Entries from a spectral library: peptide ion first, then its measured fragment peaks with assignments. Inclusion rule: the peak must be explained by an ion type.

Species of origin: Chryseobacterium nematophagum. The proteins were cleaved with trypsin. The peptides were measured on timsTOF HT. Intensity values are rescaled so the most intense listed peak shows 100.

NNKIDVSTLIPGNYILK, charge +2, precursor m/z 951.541
> 340.159;1 (b3-NH3)
> 470.272;4 (b4)
> 585.303;3 (b5)
> 658.356;1 (internal-PGNYIL)
> 684.365;7 (b6)
> 765.400;2 (b14++)
> 771.396;2 (b7)
> 804.462;24 (y7)
> 917.540;3 (y8)
> 985.530;2 (b9)
> 1030.623;2 (y9)
> 1080.603;2 (b10-H2O)
> 1098.623;4 (b10)
> 1131.678;3 (y10)
> 1218.709;7 (y11)
> 1317.792;1 (y12)
> 1432.794;2 (y13)
> 1529.796;4 (b14)
> 1642.879;1 (b15)
> 1673.968;3 (y15)
> 1902.076;100 (precursor)
P(correct): 99%

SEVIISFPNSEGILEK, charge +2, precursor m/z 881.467
> 316.148;59 (b3)
> 389.236;4 (y3)
> 401.237;8 (a4)
> 429.232;65 (b4)
> 524.308;7 (b5-H2O)
> 542.319;45 (b5)
> 559.345;8 (y5)
> 611.343;23 (b6-H2O)
> 629.354;22 (b6)
> 758.408;19 (b7-H2O)
> 775.416;21 (y7)
> 873.466;4 (b8)
> 969.489;6 (b9-H2O)
> 986.499;100 (y9)
> 1133.584;23 (y10)
> 1220.615;27 (y11)
> 1333.682;44 (y12)
> 1446.801;4 (y13)
> 1545.843;7 (y14)
P(correct): 99%

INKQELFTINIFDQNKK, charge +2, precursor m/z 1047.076
> 484.289;1 (b4)
> 517.310;2 (y4)
> 613.331;2 (b5)
> 632.340;1 (y5)
> 675.367;1 (y11-H2O++)
> 726.415;3 (b6)
> 873.486;2 (b7)
> 974.528;2 (b8)
> 1006.535;2 (y8)
> 1866.017;3 (y15)
> 2093.142;100 (precursor)
P(correct): 99%

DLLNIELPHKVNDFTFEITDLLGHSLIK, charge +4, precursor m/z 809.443
> 342.204;7 (b3)
> 456.248;15 (b4)
> 470.260;10 (internal-LNIE)
> 569.335;7 (b5)
> 597.369;6 (y5)
> 654.393;27 (y6)
> 698.372;7 (b6)
> 767.478;21 (y7)
> 776.419;9 (y20+++)
> 880.557;13 (y8)
> 995.585;15 (y9)
> 1096.638;20 (y10)
> 2062.095;7 (y18)
> 2424.301;53 (y21)
> 2537.367;16 (y22)
> 2666.438;20 (y23)
> 2779.511;40 (y24)
> 2893.546;99 (y25)
> 3006.641;100 (y26)
> 3234.746;29 (precursor)
P(correct): 99%